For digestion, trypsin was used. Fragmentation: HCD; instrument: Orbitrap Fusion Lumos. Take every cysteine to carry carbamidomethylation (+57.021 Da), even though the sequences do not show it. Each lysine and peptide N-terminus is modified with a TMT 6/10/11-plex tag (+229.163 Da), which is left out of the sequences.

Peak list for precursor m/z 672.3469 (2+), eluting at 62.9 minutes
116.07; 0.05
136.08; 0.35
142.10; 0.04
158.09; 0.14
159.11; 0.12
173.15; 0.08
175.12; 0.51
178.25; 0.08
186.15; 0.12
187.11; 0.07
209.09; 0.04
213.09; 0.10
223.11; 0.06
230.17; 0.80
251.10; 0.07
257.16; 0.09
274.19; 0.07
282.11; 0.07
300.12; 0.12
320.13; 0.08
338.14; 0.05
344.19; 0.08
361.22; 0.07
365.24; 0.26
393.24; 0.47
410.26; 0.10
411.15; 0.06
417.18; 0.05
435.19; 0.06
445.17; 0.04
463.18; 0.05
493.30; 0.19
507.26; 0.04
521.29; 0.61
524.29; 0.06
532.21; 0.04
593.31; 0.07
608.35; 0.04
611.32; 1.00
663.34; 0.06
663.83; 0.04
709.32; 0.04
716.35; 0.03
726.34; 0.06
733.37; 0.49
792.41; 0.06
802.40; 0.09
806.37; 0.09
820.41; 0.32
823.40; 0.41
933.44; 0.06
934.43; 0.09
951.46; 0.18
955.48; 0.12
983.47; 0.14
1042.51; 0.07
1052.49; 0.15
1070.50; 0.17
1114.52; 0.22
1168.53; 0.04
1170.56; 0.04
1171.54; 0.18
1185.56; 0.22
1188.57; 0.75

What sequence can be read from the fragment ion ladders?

The precursor's neutral mass is 1342.679 Da, given m/z 672.3469 and charge 2+.

The y ions, taken from the C-terminus, build up from water plus a proton (19.018):
y1 175.12: +156.10 = R
y2 274.19: +99.07 = V
y3 361.22: +87.03 = S
y4 524.29: +163.07 = Y
y5 611.32: +87.03 = S
y6 726.34: +115.02 = D
y7 823.40: +97.06 = P
y8 951.46: +128.06 = Q
Interval from the last y ion to the full peptide (MH+): 392.23 = Y with the terminal +229.16

Here is the b series, read from the N-terminus and starting from a proton (1.007):
b1 393.24: +392.23 = Y with the terminal +229.16
b2 521.29: +128.05 = Q
b4 733.37: +212.08 = maybe D + P; order not shown
b5 820.41: +87.04 = S
b6 983.47: +163.06 = Y
b7 1070.50: +87.03 = S
What remains between the final b ion and the whole peptide (MH+, less water)? 255.18 = maybe R + V; order not shown

The matching sequence is YQPDSYSVR, which has a calculated mass of 1342.672 Da.

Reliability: 99%
Labelled peaks:
  611.32 y5
  230.17 tag ion
  521.29 b2
  175.12 y1
  733.37 b4
  393.24 b1
  823.40 y7
  136.08 Imm-Y
  820.41 b5
  365.24 a1
  493.30 a2
  951.46 y8
  1070.50 b7
  1052.49 b7-H2O
  983.47 b6
  158.09 y1-NH3
  159.11 int SV-CO
  955.48 a6
  300.12 int PDS
  213.09 int PD
  257.16 y2-NH3
  806.37 y7-NH3
  802.40 b5-H2O
  934.43 y8-NH3
  320.13 int SYS-H2O
  344.19 y3-NH3
  274.19 y2
  593.31 y5-H2O
  361.22 y3
  1042.51 a7
  282.11 int PDS-H2O
  251.10 int SY
  187.11 int SV
  524.29 y4
  223.11 int SY-CO
  792.41 a5
  663.34 precursor-H2O++
  933.44 y8-H2O
  726.34 y6
  338.14 int SYS
  463.18 int PDSY
  709.32 y6-NH3
  663.83 precursor-NH3++
  507.26 y4-NH3
  716.35 b4-NH3